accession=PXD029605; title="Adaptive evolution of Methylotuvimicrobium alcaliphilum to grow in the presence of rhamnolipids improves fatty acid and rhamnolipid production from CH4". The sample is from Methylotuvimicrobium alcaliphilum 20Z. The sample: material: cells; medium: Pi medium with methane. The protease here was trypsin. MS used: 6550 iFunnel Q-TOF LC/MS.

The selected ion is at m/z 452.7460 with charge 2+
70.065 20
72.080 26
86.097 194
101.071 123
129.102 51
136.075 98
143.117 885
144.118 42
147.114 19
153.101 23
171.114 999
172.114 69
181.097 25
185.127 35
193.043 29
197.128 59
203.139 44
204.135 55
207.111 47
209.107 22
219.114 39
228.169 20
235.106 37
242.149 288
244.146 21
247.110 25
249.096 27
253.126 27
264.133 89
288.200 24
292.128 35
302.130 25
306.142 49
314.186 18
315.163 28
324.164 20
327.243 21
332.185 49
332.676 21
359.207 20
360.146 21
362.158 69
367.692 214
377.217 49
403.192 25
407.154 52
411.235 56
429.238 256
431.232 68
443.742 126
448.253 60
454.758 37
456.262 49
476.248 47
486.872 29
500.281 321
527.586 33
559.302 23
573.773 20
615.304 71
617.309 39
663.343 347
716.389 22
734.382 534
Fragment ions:
ion	m/z
imm. P	70.065
imm. L/I	86.097
imm. Q	101.071
y1-18	129.102
imm. Y	136.075
a2	143.117
y1	147.114
b2-18	153.101
b2	171.114
int. LA	185.127
y2	204.135
int. AY-28	207.111
int. AY	235.106
b3	242.149
int. AYA	306.142
y3-17	315.163
y7^2	367.692
y4-18	411.235
y4	429.238
prec-18^2	443.742
a5	448.253
b5	476.248
y5	500.281
y6	663.343
y7	734.382
Shortlist: {"GLAYAPQGK": "99%"}
Modifications: none; Molecular formula: C41H65N11O12; Theoretical neutral mass: 903.4814 Da; Precursor mass error: -4.4 ppm; Bond coverage: 6 of 8; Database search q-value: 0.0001; Species: Methylotuvimicrobium alcaliphilum; Observed mass: 903.477 Da; Order not shown by the fragments: G1-L2, P6-Q7